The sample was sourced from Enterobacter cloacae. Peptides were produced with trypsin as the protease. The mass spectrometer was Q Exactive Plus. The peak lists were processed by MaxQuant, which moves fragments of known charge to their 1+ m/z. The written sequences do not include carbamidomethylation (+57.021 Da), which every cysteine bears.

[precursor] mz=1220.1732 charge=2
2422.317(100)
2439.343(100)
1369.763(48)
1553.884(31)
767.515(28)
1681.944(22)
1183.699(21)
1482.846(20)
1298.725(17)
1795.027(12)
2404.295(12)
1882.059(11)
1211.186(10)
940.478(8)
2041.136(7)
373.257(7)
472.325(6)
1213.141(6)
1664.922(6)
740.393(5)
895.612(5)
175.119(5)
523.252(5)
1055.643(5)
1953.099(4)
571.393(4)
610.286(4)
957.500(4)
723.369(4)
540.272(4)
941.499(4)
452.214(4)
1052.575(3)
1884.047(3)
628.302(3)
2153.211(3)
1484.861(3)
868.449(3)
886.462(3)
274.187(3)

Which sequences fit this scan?
QGTLSASLQAIADQCKPVVVVVR
Reliability: almost certain

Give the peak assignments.
* 175.119 = y1
* 274.187 = y2
* 373.257 = y3
* 472.325 = y4
* 571.393 = y5
* 767.515 = y7
* 895.612 = y8
* 1055.643 = y9
* 1183.699 = y10
* 1298.725 = y11
* 1369.763 = y12
* 1482.846 = y13
* 1553.884 = y14
* 1681.944 = y15
* 1795.027 = y16
* 1882.059 = y17
* 1953.099 = y18
* 2153.211 = y20
* 886.462 = b9
* 957.500 = b10
* 1664.922 = y15-NH3
* 740.393 = b8-H2O
* 868.449 = b9-H2O
* 940.478 = b10-NH3
* 1052.575 = b11-H2O
* 2439.343 = parent

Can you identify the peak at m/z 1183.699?
m/z 1183.699 corresponds to y10, i.e. the last 10 residues (QCKPVVVVVR), charge 1+.

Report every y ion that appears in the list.
y1, y2, y3, y4, y5, y7, y8, y9, y10, y11, y12, y13, y14, y15, y16, y17, y18 and y20.

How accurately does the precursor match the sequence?
From the calculated m/z, 1220.1730, an error of +0.1 ppm follows.